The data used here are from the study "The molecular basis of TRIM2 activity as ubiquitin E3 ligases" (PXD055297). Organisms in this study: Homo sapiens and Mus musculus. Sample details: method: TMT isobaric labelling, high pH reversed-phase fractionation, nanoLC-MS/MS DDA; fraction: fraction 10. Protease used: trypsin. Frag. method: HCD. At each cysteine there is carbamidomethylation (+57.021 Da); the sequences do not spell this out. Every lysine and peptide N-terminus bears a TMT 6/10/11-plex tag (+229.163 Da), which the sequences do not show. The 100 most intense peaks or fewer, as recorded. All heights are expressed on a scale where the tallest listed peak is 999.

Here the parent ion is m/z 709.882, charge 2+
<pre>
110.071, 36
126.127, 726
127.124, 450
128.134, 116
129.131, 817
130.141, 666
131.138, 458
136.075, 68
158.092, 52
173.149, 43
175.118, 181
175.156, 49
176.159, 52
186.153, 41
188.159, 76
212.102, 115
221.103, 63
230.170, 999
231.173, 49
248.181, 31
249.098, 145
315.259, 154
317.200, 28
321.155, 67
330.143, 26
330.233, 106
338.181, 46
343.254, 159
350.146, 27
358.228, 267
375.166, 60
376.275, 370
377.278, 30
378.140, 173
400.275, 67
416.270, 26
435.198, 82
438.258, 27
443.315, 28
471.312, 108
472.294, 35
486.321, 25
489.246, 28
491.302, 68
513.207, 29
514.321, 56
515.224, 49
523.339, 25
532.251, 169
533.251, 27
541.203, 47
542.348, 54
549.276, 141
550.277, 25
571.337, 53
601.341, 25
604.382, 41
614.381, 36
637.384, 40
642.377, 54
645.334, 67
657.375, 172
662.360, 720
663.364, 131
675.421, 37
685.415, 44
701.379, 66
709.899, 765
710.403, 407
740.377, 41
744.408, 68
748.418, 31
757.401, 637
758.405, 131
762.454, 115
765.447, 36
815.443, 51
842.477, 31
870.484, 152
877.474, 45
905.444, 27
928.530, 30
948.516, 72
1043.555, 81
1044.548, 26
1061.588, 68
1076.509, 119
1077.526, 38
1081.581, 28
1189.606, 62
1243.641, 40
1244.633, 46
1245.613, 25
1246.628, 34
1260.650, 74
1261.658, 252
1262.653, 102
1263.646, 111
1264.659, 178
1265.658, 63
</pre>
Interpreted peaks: y1 at 175.118, y2 at 338.181, y4 at 549.276, y5 at 662.360, y8 at 905.444, y10 at 1076.509, b1 at 343.254, b2 at 400.275, b3 at 514.321, b4 at 571.337, b5 at 642.377, b6 at 757.401, b7 at 870.484, b9 at 1081.581, b10 at 1244.633, y1-NH3 at 158.092, y2-NH3 at 321.155, y3-NH3 at 435.198, y4-NH3 at 532.251, y5-NH3 at 645.334, b6-NH3 at 740.377, a1 at 315.259, a3 at 486.321, a5 at 614.381, int. PNY at 375.166, immonium Y at 136.075, cleaved tag at 230.170, tag reporter at 126.127, tag reporter at 127.124, tag reporter at 128.134, tag reporter at 129.131, tag reporter at 130.141, tag reporter at 131.138, cleaved tag 13C at 231.173, y4-NH3 13C at 533.251, y4 13C at 550.277, y5 13C at 663.364, b6 13C at 758.405
Rank 1: LGNGADLPNYR (99%)
Mods: only the fixed ones
Elemental formula: C59[13C]4H100N17[15N]O19
Calculated mass: 1417.7517 Da
Backbone bonds with an ion: 9 of 10
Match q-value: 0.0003
Observed mass: 1417.749 Da
Order not fixed by the main ion series: P8-N9